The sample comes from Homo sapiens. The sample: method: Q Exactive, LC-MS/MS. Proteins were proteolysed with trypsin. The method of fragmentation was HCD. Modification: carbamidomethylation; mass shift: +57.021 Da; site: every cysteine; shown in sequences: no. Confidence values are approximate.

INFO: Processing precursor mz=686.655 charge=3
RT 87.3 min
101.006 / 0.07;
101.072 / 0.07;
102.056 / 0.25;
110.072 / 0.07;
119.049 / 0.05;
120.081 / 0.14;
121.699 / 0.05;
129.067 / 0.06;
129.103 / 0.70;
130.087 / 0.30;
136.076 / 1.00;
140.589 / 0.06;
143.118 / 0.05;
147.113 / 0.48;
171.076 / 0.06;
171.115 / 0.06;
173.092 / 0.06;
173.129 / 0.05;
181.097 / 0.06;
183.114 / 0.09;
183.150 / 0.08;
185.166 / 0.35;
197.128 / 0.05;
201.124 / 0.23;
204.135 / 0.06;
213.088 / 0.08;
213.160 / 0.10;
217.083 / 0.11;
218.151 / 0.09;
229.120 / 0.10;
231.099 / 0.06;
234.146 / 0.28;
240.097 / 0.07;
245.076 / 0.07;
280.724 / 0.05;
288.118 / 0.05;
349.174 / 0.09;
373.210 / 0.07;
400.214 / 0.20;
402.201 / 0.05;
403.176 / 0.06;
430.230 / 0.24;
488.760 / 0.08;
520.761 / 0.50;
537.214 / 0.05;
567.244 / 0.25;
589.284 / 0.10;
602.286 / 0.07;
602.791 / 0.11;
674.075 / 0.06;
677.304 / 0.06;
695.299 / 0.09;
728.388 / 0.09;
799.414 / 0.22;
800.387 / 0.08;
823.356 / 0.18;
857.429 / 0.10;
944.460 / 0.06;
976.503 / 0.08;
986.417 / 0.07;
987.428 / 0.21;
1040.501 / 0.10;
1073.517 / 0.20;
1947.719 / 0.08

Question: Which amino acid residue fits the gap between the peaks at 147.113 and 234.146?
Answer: Delta = 87.033; match: serine (S) (residue mass 87.032).

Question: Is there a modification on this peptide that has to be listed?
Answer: Yes (deamidation on N3).

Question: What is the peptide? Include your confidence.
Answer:
- KIN[+0.9840]EELESQYQQSMDSK: 99%

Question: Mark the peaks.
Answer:
ion	m/z
y1	147.113
y2	234.146
y3	349.174
y5	567.244
y6	695.299
y7	823.356
y8	986.417
b6	728.388
b7	857.429
b8	944.460
y1-H2O	129.103
y1-NH3	130.087
y6-H2O	677.304
y7-H2O++	403.176
immonium Q	101.072
immonium E	102.056
immonium Y	136.076

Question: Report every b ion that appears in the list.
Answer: b6, b7 and b8.

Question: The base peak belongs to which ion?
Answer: The peak at m/z 136.076 is immonium Y: the immonium ion of tyrosine.

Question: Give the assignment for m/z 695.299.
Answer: It is y6 at m/z 695.299: the last 6 residues (QSMDSK), charge 1+.